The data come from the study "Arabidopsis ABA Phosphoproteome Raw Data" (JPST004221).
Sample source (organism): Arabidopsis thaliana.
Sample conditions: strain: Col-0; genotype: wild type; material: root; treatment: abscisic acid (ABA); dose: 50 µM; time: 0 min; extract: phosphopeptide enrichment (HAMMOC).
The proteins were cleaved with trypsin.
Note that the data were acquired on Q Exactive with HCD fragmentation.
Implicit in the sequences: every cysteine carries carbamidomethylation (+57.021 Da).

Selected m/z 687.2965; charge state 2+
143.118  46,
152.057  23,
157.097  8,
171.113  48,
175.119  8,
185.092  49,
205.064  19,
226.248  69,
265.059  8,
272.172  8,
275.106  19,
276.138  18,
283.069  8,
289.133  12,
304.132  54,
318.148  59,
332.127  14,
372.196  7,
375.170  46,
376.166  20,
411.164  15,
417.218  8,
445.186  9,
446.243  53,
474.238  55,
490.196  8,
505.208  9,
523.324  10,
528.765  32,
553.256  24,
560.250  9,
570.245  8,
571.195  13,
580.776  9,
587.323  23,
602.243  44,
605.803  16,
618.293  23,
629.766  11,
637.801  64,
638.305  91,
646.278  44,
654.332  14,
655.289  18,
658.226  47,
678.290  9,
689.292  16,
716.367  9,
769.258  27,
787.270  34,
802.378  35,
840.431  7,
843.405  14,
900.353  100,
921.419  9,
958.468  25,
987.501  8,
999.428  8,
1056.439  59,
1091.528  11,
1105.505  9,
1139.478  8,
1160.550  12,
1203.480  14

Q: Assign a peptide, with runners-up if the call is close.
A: AVM(ox)GVIESCKS(ph)P - 99%

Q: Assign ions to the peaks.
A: y7 (900.353); precursor-H3PO4++ (638.305); b3 (318.148); y9 (1056.439); b5 (474.238); internal-VM(ox)G (304.132); a5 (446.243); y2-H3PO4 (185.092); b2 (171.113); y5 (658.226); a2 (143.118); b4 (375.170); y10++ (602.243); y7-H3PO4 (802.378); y6 (787.270); y6-H2O (769.258); y9-H3PO4 (958.468); y10-H3PO4++ (553.256); b6 (587.323); internal-SCK (376.166); internal-M(ox)G (205.064); y6-H3PO4 (689.292); y3 (411.164); y10 (1203.480); y4 (571.195); internal-CK (289.133); b11-H3PO4 (1160.550); b11++ (629.766); b10 (1091.528); b6-CH4SO (523.324); b7 (716.367); precursor-H2O++ (678.290); y10-H3PO4 (1105.505); y5-H3PO4 (560.250); internal-ESCK (505.208); b11-H3PO4++ (580.776); y10-CH4SO++ (570.245); y2-H2O (265.059); y8 (999.428); y10-CH4SO (1139.478); internal-GV (157.097); internal-IESC (490.196); y2 (283.069); internal-M(ox)GVI (417.218)